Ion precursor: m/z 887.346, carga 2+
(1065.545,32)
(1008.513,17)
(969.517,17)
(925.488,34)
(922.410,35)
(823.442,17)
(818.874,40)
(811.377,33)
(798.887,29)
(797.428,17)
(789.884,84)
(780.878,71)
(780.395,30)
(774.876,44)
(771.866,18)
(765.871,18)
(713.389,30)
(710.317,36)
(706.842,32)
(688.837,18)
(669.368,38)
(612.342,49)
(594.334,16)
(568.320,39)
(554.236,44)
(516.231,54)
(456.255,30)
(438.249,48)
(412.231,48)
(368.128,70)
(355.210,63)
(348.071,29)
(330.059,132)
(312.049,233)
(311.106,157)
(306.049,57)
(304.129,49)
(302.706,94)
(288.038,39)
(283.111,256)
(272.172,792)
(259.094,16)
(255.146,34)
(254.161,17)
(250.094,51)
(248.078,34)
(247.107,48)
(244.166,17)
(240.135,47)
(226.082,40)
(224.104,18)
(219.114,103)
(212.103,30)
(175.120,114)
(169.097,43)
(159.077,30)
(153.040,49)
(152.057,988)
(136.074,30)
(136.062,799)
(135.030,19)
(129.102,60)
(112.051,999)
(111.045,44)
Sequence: M[+15.9949]YGT[+79.9663]GTGAQTGVTT[+79.9663]PR
Confidence: favoured, 65%
Could also be: M[+15.9949]YGTGT[+79.9663]GAQTGVTT[+79.9663]PR [outside chance, 30%]
Protein match: Fatty acid synthase subunit beta (cel-2, V5IMJ4) | Position in protein: 1-16 | Species: Neurospora crassa | Observed mass: 1772.677 Da
Matched peaks for the leading candidate:
(1065.545,32) [?]
(1008.513,17) [?]
(969.517,17) [y10-H3PO4]
(925.488,34) [?]
(922.410,35) [y8-NH3]
(823.442,17) [?]
(818.874,40) [?]
(811.377,33) [y7]
(798.887,29) [?]
(797.428,17) [?]
(789.884,84) [?]
(780.878,71) [?]
(780.395,30) [?]
(774.876,44) [?]
(771.866,18) [?]
(765.871,18) [?]
(713.389,30) [y7-H3PO4]
(710.317,36) [y6]
(706.842,32) [?]
(688.837,18) [?]
(669.368,38) [?]
(612.342,49) [y6-H3PO4]
(594.334,16) [?]
(568.320,39) [?]
(554.236,44) [y4]
(516.231,54) [?]
(456.255,30) [y4-H3PO4]
(438.249,48) [?]
(412.231,48) [?]
(368.128,70) [b3]
(355.210,63) [y3-H3PO4]
(348.071,29) [?]
(330.059,132) [?]
(312.049,233) [?]
(311.106,157) [b2]
(306.049,57) [?]
(304.129,49) [b3-CH4SO]
(302.706,94) [?]
(288.038,39) [?]
(283.111,256) [a2]
(272.172,792) [y2]
(259.094,16) [?]
(255.146,34) [y2-NH3]
(254.161,17) [y2-H2O]
(250.094,51) [?]
(248.078,34) [?]
(247.107,48) [b2-CH4SO]
(244.166,17) [?]
(240.135,47) [?]
(226.082,40) [?]
(224.104,18) [?]
(219.114,103) [?]
(212.103,30) [?]
(175.120,114) [y1]
(169.097,43) [?]
(159.077,30) [?]
(153.040,49) [?]
(152.057,988) [?]
(136.074,30) [imm Y]
(136.062,799) [?]
(135.030,19) [?]
(129.102,60) [?]
(112.051,999) [?]
(111.045,44) [?]

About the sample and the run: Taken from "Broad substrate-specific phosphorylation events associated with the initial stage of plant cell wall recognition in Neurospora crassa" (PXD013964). The material is from Neurospora crassa. Conditions of this sample: strain: FGSC 2489; genotype: wild type; medium: Vogel's salts, pre-grown on 2% sucrose; treatment: D-xylose; dose: 2 mM; time: 2 minute; extract: IMAC phosphopeptide enrichment. Proteins were subjected to digestion with trypsin. The measurements were made on Q Exactive.